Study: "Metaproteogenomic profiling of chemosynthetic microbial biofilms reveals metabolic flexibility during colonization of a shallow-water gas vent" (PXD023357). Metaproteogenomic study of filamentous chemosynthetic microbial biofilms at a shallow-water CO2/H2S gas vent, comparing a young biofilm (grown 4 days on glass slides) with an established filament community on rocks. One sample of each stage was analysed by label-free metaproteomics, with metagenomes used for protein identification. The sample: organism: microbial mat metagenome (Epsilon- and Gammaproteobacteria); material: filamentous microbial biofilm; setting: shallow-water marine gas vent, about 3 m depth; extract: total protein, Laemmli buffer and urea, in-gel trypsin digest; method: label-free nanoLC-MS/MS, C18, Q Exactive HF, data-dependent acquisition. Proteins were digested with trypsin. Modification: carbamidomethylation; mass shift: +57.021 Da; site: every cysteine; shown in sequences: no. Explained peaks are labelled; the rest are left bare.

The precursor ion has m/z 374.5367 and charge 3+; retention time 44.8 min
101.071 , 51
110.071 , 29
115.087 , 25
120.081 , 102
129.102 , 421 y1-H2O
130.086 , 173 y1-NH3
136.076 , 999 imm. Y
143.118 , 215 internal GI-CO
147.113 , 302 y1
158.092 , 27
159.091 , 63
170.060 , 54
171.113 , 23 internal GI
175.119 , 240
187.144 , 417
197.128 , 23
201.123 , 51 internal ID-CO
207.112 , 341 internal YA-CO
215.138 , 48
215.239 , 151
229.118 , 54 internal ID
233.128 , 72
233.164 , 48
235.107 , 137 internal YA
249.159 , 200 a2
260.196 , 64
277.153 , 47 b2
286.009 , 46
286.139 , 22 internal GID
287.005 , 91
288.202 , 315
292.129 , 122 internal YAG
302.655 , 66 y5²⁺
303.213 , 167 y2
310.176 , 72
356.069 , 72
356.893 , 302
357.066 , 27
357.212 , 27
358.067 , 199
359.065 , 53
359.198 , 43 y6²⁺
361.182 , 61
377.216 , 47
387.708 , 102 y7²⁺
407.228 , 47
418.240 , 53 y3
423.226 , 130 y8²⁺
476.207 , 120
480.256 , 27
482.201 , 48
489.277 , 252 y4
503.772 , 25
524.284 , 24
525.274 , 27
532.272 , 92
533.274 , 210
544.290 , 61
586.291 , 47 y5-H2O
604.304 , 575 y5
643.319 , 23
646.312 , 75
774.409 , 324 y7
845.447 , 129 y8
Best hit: IYAGIDADRK (prob. 99%)
Modified residues: none
Precursor error: +0.5 ppm
Share of listed intensity explained: 59%
Cleavages seen: 8 of 9
Neutral mass: 1120.588 Da
Residues whose order the peaks leave open: I1-Y2